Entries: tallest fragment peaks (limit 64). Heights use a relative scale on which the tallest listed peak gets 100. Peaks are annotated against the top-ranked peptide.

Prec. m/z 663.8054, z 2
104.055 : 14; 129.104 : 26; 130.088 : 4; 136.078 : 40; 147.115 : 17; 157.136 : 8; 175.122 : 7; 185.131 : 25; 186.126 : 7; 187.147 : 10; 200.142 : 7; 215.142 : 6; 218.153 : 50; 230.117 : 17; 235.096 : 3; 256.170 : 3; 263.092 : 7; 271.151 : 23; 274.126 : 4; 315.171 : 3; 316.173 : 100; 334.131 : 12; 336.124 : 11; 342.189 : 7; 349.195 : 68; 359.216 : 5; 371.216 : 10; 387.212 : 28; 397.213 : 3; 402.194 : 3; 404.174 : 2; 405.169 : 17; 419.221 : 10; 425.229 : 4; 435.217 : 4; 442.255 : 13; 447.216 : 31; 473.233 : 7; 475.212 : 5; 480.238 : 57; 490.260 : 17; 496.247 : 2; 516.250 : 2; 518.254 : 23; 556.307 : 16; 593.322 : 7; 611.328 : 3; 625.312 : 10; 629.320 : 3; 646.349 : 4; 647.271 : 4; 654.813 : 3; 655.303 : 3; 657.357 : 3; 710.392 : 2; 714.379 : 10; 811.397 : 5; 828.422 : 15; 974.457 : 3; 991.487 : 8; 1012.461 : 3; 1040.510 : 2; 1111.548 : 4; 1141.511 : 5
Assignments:
136.078 imm. Y
175.122 y1
336.124 b3
496.247 y8++
556.307 y4
657.357 y5
714.379 y6
811.397 y7-NH3
828.422 y7
974.457 y8-NH3
991.487 y8
Match: DGYYNGTPFHR (fairly confident, 90%)
Modifications: none; Molecular formula: C60H79N17O18; Calculated monoisotopic mass: 1325.5789 Da; Cleavages seen: 6 of 10; Order not fixed by the main ion series: D1-Y3, P8-H10

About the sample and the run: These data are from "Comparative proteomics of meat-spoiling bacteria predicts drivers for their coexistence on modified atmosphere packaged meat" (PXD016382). Conditions of this sample: material: bacterial cells; medium: meat simulation medium; time: exponential growth phase. Digestion enzyme: trypsin. Precursors were fragmented using HCD; instrument: Q Exactive HF-X.